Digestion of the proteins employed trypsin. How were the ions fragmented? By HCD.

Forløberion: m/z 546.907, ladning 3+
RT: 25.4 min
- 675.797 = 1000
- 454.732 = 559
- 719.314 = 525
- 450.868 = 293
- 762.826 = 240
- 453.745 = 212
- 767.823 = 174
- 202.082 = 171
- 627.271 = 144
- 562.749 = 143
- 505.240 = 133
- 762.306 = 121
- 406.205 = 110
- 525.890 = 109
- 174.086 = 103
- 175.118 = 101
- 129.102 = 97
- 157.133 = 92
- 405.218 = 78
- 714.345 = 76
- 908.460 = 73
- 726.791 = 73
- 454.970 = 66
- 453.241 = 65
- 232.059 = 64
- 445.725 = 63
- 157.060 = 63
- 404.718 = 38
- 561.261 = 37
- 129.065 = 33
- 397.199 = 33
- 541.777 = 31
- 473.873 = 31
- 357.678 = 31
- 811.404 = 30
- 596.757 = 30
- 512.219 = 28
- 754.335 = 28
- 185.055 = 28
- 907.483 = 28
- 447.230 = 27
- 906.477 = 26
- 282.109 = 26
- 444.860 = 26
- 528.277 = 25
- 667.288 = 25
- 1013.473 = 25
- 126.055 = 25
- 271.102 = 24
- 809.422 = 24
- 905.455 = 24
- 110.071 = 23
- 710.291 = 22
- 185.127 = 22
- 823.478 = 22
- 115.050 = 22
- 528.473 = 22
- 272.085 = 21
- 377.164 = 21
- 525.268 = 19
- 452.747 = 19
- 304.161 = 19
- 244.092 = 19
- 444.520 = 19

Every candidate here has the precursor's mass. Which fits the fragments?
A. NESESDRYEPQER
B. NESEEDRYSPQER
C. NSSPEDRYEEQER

Choice C, NSSPEDRYEEQER.

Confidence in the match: 99%
Interpreted peaks: 675.797 [y10^2] | 719.314 [y11^2] | 450.868 [y10^3] | 762.826 [y12^2] | 202.082 [b2] | 627.271 [y9^2] | 562.749 [y8^2] | 505.240 [y7^2] | 174.086 [a2] | 175.118 [y1] | 561.261 [y4] | 185.055 [b2-NH3] | 667.288 [y10-NH3^2] | 271.102 [b3-H2O] | 272.085 [b3-NH3] | 304.161 [y2]